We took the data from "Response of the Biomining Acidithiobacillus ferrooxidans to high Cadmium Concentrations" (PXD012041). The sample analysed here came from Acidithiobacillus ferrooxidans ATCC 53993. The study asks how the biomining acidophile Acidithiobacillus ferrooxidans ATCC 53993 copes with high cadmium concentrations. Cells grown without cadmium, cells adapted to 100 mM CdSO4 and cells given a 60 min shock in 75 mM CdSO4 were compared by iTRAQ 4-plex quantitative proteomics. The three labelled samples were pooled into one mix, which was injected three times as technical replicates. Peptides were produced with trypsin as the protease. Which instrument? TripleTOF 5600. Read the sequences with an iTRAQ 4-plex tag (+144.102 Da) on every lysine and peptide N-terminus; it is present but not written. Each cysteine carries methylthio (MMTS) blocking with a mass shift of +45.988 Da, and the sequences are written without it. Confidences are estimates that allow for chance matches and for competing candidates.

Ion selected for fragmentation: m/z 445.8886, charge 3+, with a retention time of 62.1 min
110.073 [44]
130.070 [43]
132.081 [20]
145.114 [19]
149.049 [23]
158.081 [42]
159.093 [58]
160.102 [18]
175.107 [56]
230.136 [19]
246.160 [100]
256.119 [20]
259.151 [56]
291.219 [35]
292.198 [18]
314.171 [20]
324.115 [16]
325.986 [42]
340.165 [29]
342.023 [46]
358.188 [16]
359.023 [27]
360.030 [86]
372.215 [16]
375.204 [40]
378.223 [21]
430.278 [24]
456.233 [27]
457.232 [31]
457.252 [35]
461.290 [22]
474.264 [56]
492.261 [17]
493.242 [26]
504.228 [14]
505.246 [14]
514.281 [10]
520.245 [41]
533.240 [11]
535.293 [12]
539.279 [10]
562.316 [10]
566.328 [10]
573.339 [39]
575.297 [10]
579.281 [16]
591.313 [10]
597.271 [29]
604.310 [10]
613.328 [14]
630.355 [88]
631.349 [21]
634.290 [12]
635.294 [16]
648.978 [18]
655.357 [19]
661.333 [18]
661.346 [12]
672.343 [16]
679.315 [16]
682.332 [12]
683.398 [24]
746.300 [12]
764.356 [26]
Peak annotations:
246.16 y2+
375.20 y3+
474.26 y4+
573.34 y5+
630.36 y6+
259.15 b1+
457.23 y4-NH3+
613.33 y6-NH3+
456.23 b3-CH4SO+
746.30 b5-NH3+
159.09 imm W
Peptide call: NM[+15.9949]NWGVVEAR
Probability correct: 0.95
Modified residues: oxidation on M2; Error: -6.2 ppm; Bonds covered: 6 of 9; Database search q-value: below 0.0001; Observed mass: 1334.644 Da; Residues the ladder does not order: M2-W4, A9-R10